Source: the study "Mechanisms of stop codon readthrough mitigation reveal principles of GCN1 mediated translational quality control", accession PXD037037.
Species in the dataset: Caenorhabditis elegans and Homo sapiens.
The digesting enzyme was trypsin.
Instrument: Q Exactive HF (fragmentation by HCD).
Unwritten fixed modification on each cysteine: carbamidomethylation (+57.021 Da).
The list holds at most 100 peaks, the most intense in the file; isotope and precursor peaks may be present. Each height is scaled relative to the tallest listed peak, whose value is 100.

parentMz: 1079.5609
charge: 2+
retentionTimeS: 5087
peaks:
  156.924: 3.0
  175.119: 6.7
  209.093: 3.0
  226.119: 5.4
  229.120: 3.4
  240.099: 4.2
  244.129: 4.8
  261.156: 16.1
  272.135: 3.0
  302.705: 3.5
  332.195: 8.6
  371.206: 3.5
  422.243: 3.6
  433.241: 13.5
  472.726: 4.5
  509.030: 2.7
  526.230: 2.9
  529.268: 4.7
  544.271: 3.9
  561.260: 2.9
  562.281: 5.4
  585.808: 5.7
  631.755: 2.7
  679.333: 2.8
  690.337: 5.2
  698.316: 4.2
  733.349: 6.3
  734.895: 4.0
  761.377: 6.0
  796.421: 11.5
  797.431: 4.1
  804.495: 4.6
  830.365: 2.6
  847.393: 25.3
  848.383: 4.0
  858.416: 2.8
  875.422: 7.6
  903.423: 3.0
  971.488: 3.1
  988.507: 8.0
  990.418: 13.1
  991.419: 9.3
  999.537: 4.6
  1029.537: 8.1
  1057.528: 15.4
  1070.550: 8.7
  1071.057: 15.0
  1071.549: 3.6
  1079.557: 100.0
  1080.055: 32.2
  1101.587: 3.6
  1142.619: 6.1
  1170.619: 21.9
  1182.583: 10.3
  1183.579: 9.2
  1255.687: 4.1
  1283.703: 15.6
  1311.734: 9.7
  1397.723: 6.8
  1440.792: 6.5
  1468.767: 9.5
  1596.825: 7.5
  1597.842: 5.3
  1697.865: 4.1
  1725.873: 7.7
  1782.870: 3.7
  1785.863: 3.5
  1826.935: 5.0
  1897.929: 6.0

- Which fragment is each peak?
  y2+ +NK = 261.156, y3+ +A = 332.195, y4+ +T = 433.241, y5+ +E = 562.281, y6+ +Q = 690.337, y7+ +A = 761.377, y8+ +N = 875.422, y9+ +L = 988.507, y10+ +L = 1101.587, y12+ +PL = 1311.734, b2+ +RD = 272.135, b5+ +STT = 561.260, b7+ +AT = 733.349, b8+ +N = 847.393, b10+ +PL = 1057.528, b10++ = 529.268, b11+ +L = 1170.619, b11++ = 585.808, b12+ +L = 1283.703, b13+ +N = 1397.723, b14+ +A = 1468.767, b14++ = 734.895, b15+ +Q = 1596.825, b16+ +E = 1725.873, b17+ +T = 1826.935, b18+ +A = 1897.929, y2-NH3+ = 244.129, y5-H2O+ = 544.271, y9-NH3+ = 971.488, b8-NH3+ = 830.365, a10+ = 1029.537, a11+ = 1142.619, prec-H2O++ = 1070.550, prec-NH3++ = 1071.057, prec++ = 1079.557, prec-NH3++ isotope = 1071.549, prec++ isotope = 1080.055

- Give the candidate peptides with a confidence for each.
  {"RDSTTATNPLLLNAQETANK": "99%"}

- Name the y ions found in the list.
  y2, y3, y4, y5, y6, y7, y8, y9, y10 and y12.

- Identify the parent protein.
  MICOS complex subunit MIC60-1 (immt-1, Q22505, Caenorhabditis elegans), residues 251 to 270.